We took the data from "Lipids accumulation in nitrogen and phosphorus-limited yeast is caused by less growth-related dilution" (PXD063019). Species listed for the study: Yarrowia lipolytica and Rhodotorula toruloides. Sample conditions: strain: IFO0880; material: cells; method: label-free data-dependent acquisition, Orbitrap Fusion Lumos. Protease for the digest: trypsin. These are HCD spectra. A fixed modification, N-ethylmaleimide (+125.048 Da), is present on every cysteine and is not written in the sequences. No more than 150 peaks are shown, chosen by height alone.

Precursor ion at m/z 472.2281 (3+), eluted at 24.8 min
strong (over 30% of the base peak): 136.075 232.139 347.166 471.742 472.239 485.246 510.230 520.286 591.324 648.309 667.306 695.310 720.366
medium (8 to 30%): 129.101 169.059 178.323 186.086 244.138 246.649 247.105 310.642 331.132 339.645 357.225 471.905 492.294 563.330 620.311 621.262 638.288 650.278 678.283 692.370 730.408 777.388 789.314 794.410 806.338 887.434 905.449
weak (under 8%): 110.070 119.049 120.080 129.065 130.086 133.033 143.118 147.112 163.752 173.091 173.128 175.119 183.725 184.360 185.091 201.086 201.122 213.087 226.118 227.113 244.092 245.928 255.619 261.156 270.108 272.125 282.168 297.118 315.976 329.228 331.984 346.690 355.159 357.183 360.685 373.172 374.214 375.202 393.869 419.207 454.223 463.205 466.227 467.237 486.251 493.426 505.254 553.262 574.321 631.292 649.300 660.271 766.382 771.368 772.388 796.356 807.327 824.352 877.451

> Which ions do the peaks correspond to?
136.075 is Imm-Y; 173.091 is internal AE-CO; 175.119 is y1; 186.086 is internal GQ; 201.086 is internal AE; 227.113 is b2-NH3; 232.139 is y2; 244.138 is b2; 247.105 is y4-NH3++; 255.619 is y4++; 310.642 is y5-H2O++; 329.228 is a3; 339.645 is y6-NH3++; 347.166 is y3; 357.225 is b3; 360.685 is b6++; 466.227 is parent-H2O+++; 492.294 is a4; 510.230 is y4; 520.286 is b4; 563.330 is a5; 591.324 is b5; 621.262 is y5-NH3; 638.288 is y5; 678.283 is y6-NH3; 692.370 is a6; 695.310 is y6; 720.366 is b6; 777.388 is b7; 806.338 is y7-H2O; 807.327 is y7-NH3; 824.352 is y7; 877.451 is a8; 887.434 is b8-H2O; 905.449 is b8

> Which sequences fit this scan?
SRLYAEGQYDGR
Match probability: 99%
Competing matches: none

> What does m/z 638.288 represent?
Peak at m/z 638.288, assigned y5: the last 5 residues (QYDGR), charge 1+.